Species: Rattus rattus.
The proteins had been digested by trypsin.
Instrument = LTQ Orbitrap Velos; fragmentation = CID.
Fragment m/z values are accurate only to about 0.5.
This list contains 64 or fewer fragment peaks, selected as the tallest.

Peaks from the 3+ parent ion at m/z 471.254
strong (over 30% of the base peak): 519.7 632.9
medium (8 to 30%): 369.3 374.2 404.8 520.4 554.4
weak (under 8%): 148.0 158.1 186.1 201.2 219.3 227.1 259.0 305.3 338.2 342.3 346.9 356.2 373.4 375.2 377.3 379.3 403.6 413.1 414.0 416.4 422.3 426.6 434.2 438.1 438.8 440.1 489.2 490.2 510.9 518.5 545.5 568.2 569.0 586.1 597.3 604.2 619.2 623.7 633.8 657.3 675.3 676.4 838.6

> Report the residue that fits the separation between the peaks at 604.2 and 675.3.
Taking the difference yields 71.1, in agreement with alanine (A), residue mass 71.0.

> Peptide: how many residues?
The peptide is 7 residues long.

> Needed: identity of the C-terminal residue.
Residue: glutamate (E).

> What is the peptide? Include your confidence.
[+304.2054]-K[+304.2054]ADDPEE
Confidence in the match: 0.99

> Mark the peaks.
148.0: y1
374.2: y3
489.2: y4
604.2: y5
675.3: y6
369.3: b1++
404.8: b2++
519.7: b4++
568.2: b5++
632.9: b6++
259.0: y2-H2O
356.2: y3-H2O
657.3: y6-H2O
375.2: y3 iso1
490.2: y4 iso1
676.4: y6 iso1

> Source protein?
Phosphodiesterase (Pde1c, A0ABK0M2Y6, Rattus norvegicus), residues 782 to 788.